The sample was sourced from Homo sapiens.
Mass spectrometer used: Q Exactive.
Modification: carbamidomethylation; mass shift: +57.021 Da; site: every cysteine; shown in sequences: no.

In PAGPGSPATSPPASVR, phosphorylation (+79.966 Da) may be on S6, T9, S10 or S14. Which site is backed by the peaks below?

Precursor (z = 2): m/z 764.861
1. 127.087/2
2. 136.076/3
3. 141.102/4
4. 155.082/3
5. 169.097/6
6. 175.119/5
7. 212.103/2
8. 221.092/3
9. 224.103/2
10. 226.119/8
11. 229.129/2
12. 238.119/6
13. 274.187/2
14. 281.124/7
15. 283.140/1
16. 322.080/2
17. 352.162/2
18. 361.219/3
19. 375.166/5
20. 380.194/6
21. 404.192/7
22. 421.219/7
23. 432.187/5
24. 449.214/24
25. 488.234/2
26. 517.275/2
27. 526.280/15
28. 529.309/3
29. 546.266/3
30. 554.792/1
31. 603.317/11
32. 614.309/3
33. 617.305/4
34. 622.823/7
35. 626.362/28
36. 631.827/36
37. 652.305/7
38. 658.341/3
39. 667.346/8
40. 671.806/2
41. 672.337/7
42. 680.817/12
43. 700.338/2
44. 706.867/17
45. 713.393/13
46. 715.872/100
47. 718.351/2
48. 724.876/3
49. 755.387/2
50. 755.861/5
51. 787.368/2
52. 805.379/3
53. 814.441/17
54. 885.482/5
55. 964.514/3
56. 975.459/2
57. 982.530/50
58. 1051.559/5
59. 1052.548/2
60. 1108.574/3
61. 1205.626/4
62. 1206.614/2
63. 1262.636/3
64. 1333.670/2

The observation of y(8) at 814.441, y(9) at 885.482 and y(10) at 982.530 is consistent with S6 and inconsistent with T9. The signal assigned to y(7) at 713.393, y(8) at 814.441 and y(10) at 982.530 is compatible with S6 and not with S10. Modification at S6 explains y(6) at 626.362, y(8) at 814.441 and y(10) at 982.530; modification at S14 does not. The site is S6, that is, PAGPGS[Phospho]PATSPPASVR.

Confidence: 99%
Marked peaks: y(1) = 175.119; y(2) = 274.187; y(3) = 361.219; y(5) = 529.309; y(6) = 626.362; y(7) = 713.393; y(8) = 814.441; y(9) = 885.482; y(10) = 982.530; y(13)²⁺ = 652.305; y(14)²⁺ = 680.817; b(2) = 169.097; b(3) = 226.119; b(5) = 380.194; y(10)-H2O = 964.514; y(11)-H3PO4 = 1051.559; y(11)-H3PO4²⁺ = 526.280; y(12)-H3PO4 = 1108.574; y(12)-H3PO4²⁺ = 554.792; y(13)-H3PO4 = 1205.626; y(13)-H3PO4²⁺ = 603.317; y(14)-H3PO4 = 1262.636; y(14)-H3PO4²⁺ = 631.827; y(14)-H2O²⁺ = 671.806; y(15)-H3PO4²⁺ = 667.346; b(6)-H3PO4 = 449.214; b(7)-H3PO4 = 546.266; b(8)-H3PO4 = 617.305; b(9)-H3PO4 = 718.351; b(10)-H3PO4 = 805.379; a(2) = 141.102; precursor-H3PO4²⁺ = 715.872; precursor-H2O²⁺ = 755.861; int(GP-CO) = 127.087; int(GP) = 155.082; int(GPG) = 212.103; int(AGPG) = 283.140; int(PGS[Phospho]) = 322.080; y(11)-H3PO4 iso1 = 1052.548; y(13)-H3PO4 iso1 = 1206.614